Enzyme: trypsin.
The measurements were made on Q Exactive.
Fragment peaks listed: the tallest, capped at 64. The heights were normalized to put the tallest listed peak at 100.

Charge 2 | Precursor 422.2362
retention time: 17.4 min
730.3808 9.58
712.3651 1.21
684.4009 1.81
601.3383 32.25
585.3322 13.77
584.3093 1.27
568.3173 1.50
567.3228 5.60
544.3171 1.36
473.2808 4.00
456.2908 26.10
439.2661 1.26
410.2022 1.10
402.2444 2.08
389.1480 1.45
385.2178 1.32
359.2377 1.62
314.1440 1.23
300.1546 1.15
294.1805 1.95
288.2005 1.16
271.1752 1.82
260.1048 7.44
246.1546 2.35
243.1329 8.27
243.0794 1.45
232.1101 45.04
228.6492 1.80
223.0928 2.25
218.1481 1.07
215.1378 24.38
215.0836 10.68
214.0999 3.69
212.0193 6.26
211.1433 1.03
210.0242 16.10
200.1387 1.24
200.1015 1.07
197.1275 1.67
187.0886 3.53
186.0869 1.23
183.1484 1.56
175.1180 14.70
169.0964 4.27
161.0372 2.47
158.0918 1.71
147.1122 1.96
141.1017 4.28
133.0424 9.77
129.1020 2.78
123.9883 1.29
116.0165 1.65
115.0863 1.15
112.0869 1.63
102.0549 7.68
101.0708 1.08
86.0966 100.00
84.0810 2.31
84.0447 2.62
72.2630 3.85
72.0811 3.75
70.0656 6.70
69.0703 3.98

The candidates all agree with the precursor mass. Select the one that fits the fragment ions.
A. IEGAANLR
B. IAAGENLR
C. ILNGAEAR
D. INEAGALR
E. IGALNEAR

Answer: A
Matched b and y fragment ions: 9 for A, 4 for B, 3 for C, 4 for D and 3 for E.

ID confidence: 99%
Fragment ions: {"84.04": "immonium E-H2O", "86.10": "immonium L/I", "102.05": "immonium E", "112.09": "immonium R-NH3", "158.09": "y1-NH3", "175.12": "y1", "186.09": "internal AN", "200.10": "internal GAA", "215.14": "a2", "243.13": "b2", "271.18": "y2-NH3", "288.20": "y2", "300.15": "b3", "314.14": "internal GAAN", "385.22": "y3-NH3", "402.24": "y3", "473.28": "y4", "544.32": "y5", "584.31": "y6-NH3", "601.34": "y6", "712.37": "y7-H2O", "730.38": "y7"}